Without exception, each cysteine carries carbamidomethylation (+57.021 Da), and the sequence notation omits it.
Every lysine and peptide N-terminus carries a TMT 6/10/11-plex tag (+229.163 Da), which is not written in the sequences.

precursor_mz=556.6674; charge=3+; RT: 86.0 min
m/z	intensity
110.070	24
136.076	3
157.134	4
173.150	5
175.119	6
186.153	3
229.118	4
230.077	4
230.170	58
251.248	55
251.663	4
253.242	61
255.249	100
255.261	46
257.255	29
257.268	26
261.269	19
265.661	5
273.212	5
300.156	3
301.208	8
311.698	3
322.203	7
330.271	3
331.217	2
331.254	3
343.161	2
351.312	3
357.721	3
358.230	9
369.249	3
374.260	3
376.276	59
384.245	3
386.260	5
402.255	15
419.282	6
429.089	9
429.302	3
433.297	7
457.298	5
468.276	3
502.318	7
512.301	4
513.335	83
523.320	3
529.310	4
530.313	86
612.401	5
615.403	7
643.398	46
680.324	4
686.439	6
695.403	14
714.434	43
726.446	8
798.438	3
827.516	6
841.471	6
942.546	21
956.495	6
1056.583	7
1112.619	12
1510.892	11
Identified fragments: 530.313 [b3]; 513.335 [y2]; 376.276 [y1]; 230.170 [cleaved tag]; 643.398 [b4]; 714.434 [b5]; 110.070 [imm(H)]; 942.546 [b7]; 402.255 [b2]; 301.208 [b1]; 726.446 [y4]; 1056.583 [b8]; 502.318 [a3]; 615.403 [a4]; 686.439 [a5]; 841.471 [y5]; 827.516 [b6]; 612.401 [y3]; 273.212 [a1]; 230.077 [int(DN)]; 229.118 [int(LD)]; 512.301 [b3-18]; 374.260 [a2]; 384.245 [b2-18]; 300.156 [int(ALD)]; 343.161 [int(LDN)]
Candidate: ATQLALDNVHK
Confidence: almost certain
Molecular formula: C68[13C]8H128N18[15N]2O21
Bond coverage: 10 of 10
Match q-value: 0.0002
Measured neutral mass: 1666.980 Da
Order not fixed by the main ion series: none

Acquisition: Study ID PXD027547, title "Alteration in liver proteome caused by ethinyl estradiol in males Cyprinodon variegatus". The sample derives from Cyprinodon variegatus. Experimental condition: run type: fraction series; material: liver; sex: male; TMT mix: 5 ethinyl estradiol 100 ng/L pools and 5 solvent control (DMSO) pools; time: 7 days exposure. Digest: trypsin. Measured on LTQ Orbitrap Elite.